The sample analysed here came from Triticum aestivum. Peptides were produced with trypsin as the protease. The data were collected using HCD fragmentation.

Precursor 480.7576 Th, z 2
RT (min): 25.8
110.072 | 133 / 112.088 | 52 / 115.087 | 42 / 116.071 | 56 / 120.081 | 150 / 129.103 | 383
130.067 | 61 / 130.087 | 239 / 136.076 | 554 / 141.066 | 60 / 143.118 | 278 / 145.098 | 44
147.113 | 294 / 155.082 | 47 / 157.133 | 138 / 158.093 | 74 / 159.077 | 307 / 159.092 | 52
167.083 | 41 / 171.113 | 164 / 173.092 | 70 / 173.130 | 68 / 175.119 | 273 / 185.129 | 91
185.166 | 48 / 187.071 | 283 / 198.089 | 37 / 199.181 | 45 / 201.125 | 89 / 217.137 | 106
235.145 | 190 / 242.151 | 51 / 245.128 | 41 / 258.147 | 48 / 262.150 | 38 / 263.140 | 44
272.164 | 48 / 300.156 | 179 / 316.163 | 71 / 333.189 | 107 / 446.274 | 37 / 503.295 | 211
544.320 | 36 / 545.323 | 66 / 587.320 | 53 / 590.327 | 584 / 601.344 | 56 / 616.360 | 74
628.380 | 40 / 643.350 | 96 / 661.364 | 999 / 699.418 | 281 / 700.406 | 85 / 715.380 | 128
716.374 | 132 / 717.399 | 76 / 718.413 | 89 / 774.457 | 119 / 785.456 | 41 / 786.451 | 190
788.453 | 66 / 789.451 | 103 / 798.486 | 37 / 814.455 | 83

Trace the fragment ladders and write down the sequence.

Converting the precursor at m/z 480.7576 (2+) to neutral mass gives 959.501 Da.

y ladder from the C-terminus, baseline water + proton = 19.018:
y1 175.119: +156.101 = R
y2 262.150: +87.031 = S
y3 333.189: +71.039 = A
y4 446.274: +113.085 = L/I
y5 503.295: +57.021 = G
y6 590.327: +87.032 = S
y7 661.364: +71.037 = A
Remaining mass between the last y ion and MH+: 299.14 = a gap that could be L/I + W

b ladder as read from the N-terminus, with a proton (1.007) as the base:
b 187.071: +186.064 = a gap that could be W, or A + D, or E + G
b 300.156: +113.085 = L/I

The steps fix {186.064}LASGLASR, where a mass stands for residues that they leave open. Mass does not tell L from I, so L stands for either.

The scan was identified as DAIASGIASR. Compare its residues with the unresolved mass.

DA weighs 186.064, for the gap of 186.064.
Total: 959.504 Da calculated, 959.501 Da from the precursor.

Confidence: firm, 99%
Explained peaks: 175.119 y1+; 262.150 y2+; 333.189 y3+; 446.274 y4+; 503.295 y5+; 590.327 y6+; 661.364 y7+; 187.071 b2+; 300.156 b3+; 158.093 y1-NH3+; 245.128 y2-NH3+; 316.163 y3-NH3+; 643.350 y7-H2O+; 159.077 a2+; 272.164 a3+; 242.151 GIA internal; 258.147 SGI internal; 112.088 imm R-NH3